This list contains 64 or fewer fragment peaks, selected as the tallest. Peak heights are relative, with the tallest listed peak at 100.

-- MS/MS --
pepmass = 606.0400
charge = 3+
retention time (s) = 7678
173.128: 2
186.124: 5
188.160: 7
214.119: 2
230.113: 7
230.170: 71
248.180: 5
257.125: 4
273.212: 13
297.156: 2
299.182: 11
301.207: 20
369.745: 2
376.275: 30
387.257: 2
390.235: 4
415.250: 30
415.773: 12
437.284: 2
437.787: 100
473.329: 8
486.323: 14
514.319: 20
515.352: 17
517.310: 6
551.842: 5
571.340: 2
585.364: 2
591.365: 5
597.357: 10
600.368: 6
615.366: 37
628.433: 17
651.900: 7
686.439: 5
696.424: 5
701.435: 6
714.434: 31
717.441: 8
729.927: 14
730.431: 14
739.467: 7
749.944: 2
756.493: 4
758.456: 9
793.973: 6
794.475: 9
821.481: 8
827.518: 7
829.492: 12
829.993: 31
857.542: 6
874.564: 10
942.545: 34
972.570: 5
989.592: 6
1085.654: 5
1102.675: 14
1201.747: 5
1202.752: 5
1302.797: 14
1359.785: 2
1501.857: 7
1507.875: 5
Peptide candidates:
* [TMT6plex]-ANVTVLDTQIRK[TMT6plex], near certain
Elemental formula: C74[13C]8H144N20[15N]2O23 | Theoretical neutral mass: 1815.0984 Da | Bonds covered: 8 of 11 | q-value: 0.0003 | Organism: Homo sapiens | Observed mass: 1815.098 Da | Residues the ladder does not order: T8-R11
Explained peaks: internal NV-28 (186.124), internal NV (214.119), internal TQ (230.113), whole tag (230.170), a1 (273.212), b1 (301.207), y1 (376.275), b2 (415.250), y5(2+) (437.787), a3 (486.323), b3 (514.319), y2-17 (515.352), y7(2+) (551.842), b4-18 (597.357), parent-17(3+) (600.368), b4 (615.366), y3-17 (628.433), y9(2+) (651.900), a5 (686.439), b5-18 (696.424), y10(2+) (701.435), b5 (714.434), y11-17(2+) (749.944), y4-17 (756.493), y11(2+) (758.456), b6 (827.518), y5-17 (857.542), y5 (874.564), b7 (942.545), y6-17 (972.570), y6 (989.592), y7-17 (1085.654), y7 (1102.675), y8 (1201.747), y8+i (1202.752), y9 (1302.797)

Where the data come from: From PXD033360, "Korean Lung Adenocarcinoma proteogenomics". The sample comes from Homo sapiens. Experimental condition: material: lung tissue; clinical group: never-smoker lung adenocarcinoma without EGFR or ALK alteration; extract: tryptic peptides, high-pH reversed-phase fraction, global proteome; fraction: 11. Proteins were cut into peptides with trypsin. Acquired on Q Exactive with HCD.